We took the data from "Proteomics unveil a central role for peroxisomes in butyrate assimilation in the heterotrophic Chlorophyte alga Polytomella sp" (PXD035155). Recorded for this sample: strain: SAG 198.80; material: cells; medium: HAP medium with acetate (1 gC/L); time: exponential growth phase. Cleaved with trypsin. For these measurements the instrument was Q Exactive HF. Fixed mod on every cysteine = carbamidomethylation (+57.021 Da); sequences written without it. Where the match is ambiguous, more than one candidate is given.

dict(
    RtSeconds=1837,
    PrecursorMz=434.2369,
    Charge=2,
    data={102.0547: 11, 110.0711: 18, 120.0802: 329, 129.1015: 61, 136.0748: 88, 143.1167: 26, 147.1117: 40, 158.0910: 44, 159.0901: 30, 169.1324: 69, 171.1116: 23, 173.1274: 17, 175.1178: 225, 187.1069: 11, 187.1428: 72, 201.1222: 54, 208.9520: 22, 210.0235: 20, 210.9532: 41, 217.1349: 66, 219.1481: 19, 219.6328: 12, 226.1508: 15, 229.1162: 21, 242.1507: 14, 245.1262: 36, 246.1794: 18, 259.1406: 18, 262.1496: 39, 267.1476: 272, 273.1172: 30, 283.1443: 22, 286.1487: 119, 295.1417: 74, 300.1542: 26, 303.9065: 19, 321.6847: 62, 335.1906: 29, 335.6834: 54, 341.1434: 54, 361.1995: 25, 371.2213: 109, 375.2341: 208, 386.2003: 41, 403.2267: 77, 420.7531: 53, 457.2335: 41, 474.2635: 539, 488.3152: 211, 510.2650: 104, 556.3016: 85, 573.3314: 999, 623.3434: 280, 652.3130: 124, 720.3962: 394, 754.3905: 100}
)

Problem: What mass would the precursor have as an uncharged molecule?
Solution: 866.459 Da, i.e. (m/z − 1.00728) × 2.

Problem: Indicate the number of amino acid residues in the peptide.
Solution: A total of 7 residues.

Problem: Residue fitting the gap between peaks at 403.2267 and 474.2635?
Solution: The difference is 71.0368, which corresponds to alanine (A), residue mass 71.0371.

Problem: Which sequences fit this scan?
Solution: {"FFVALDR": "99%"}

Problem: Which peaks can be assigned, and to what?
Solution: Imm-F = 120.0802, int(VA-CO) = 143.1167, y1-NH3 = 158.0910, int(VA) = 171.1116, y1 = 175.1178, int(LD-CO) = 201.1222, int(LD) = 229.1162, a2 = 267.1476, y2-NH3 = 273.1172, b2 = 295.1417, int(ALD) = 300.1542, y3-NH3 = 386.2003, y3 = 403.2267, y4-NH3 = 457.2335, y4 = 474.2635, y5-NH3 = 556.3016, y5 = 573.3314, y6 = 720.3962

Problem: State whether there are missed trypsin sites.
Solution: Zero.

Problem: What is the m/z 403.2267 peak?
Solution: At m/z 403.2267 the ion is y3, which denotes the last 3 residues (LDR), charge 1+.

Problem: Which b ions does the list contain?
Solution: b2.